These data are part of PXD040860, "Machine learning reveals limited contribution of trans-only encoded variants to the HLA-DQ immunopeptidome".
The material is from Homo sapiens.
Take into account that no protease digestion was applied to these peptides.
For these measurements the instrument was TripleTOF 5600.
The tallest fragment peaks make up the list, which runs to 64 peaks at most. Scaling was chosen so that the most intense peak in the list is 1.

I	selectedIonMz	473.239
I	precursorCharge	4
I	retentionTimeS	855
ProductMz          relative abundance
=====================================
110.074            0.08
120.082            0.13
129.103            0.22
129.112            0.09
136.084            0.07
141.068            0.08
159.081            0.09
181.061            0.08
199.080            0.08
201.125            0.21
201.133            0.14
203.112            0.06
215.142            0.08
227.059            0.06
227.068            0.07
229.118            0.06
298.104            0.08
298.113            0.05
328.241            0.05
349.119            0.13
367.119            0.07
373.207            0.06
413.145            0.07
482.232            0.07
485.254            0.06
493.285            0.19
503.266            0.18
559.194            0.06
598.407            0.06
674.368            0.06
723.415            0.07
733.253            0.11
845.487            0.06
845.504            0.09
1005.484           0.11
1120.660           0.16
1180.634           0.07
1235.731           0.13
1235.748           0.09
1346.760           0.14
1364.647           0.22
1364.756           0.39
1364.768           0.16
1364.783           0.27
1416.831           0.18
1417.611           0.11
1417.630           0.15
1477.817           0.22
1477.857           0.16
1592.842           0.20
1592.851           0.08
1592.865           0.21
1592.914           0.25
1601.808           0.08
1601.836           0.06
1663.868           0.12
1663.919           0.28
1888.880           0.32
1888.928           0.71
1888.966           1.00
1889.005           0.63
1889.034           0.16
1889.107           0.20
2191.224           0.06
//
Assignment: (pyro)-QDADIEDFKAKKKELE
Confidence: probable
Matched intensity: 19%
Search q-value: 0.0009
Species: Homo sapiens
Order not shown by the fragments: Q1-D2, F8-K9, A10-E16
Assignments:
120.082,imm(F)
227.068,b2
298.104,b3
413.145,b4
493.285,y12^3
674.368,y11-NH3^2
845.504,y7
1120.660,y9
1235.731,y10
1346.760,y11-H2O
1364.756,y11
1477.817,y12
1592.851,y13
1663.868,y14